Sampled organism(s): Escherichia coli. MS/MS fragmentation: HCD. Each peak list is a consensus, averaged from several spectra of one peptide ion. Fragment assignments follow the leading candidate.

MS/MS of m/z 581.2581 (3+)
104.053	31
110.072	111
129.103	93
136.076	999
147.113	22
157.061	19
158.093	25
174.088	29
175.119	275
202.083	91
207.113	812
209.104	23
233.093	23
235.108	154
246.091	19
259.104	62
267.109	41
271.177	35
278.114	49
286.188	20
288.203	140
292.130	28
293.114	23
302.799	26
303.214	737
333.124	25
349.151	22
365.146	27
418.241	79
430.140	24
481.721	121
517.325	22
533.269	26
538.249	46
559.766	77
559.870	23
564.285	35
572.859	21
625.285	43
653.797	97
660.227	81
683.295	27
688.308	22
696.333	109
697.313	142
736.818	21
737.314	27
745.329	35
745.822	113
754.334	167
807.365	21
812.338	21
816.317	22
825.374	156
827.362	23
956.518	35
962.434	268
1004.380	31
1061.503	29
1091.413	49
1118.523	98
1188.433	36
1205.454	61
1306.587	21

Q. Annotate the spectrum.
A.
- y1 +R, 175.119
- y2 +K, 303.214
- y3 +D, 418.241
- y4 +D, 533.269
- y5 +Y, 696.333
- y6 +E, 825.374
- y7 +H, 962.434
- y7++, 481.721
- y8 +V, 1061.503
- y9 +G, 1118.523
- y9++, 559.766
- y10++ +M, 625.285
- y11 +G, 1306.587
- y11++, 653.797
- y12++ +S, 697.313
- y13++ +N, 754.334
- b2 +AY, 235.108
- b3 +N, 349.151
- y1-NH3, 158.093
- y2-NH3, 286.188
- y6-H2O, 807.365
- y12-H2O++, 688.308
- y13-H2O++, 745.329
- y13-NH3++, 745.822
- a2, 207.113
- internal NS-CO, 174.088
- internal NS, 202.083
- internal GMG, 246.091
- internal NSG, 259.104
- internal HE, 267.109
- internal YN, 278.114
- internal EY, 293.114
- internal SGMG, 333.124
- internal YNS, 365.146
- M immonium, 104.053
- H immonium, 110.072
- Y immonium, 136.076

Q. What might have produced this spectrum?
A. AYNSGMGVHEYDDKR (99%)

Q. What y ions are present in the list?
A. y1, y2, y3, y4, y5, y6, y7, y8, y9, y10, y11, y12 and y13.

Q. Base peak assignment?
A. The peak at m/z 136.076 is Y immonium: the immonium ion of tyrosine.

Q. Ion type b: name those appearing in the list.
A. b2 and b3.